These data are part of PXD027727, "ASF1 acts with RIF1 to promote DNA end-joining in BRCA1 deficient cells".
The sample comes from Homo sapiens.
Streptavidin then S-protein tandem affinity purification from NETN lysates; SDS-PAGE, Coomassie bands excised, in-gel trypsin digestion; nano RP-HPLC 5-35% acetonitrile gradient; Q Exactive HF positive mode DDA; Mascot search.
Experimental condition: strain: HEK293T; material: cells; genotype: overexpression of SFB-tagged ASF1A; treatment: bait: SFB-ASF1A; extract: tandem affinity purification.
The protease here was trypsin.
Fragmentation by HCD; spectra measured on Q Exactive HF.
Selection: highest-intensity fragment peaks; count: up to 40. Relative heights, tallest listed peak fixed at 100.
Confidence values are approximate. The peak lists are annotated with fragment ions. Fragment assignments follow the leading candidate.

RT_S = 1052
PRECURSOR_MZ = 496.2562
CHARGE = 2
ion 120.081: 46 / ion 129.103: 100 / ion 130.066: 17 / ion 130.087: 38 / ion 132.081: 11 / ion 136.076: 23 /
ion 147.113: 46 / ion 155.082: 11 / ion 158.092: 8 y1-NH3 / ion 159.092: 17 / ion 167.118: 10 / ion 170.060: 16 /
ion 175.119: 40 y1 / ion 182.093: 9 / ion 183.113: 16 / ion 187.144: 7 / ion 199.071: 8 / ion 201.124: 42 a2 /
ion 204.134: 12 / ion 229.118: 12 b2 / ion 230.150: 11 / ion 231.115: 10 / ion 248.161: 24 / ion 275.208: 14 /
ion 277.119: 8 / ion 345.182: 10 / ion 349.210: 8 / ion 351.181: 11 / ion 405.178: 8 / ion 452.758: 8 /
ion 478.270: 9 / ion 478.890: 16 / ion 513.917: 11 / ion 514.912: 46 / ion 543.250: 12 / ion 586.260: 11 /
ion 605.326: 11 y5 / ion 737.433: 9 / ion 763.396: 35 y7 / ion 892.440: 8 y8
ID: VESASETIR, firm
Modifications: none
Molecular formula: C40H70N12O17
Calculated monoisotopic mass: 990.4982 Da
Bonds covered: 4 of 8
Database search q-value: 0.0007
Protein: Forkhead box protein P4 (FOXP4, Q8IVH2)
Protein positions: 3-11
Observed mass: 990.498 Da
Termini: one end was not made by the enzyme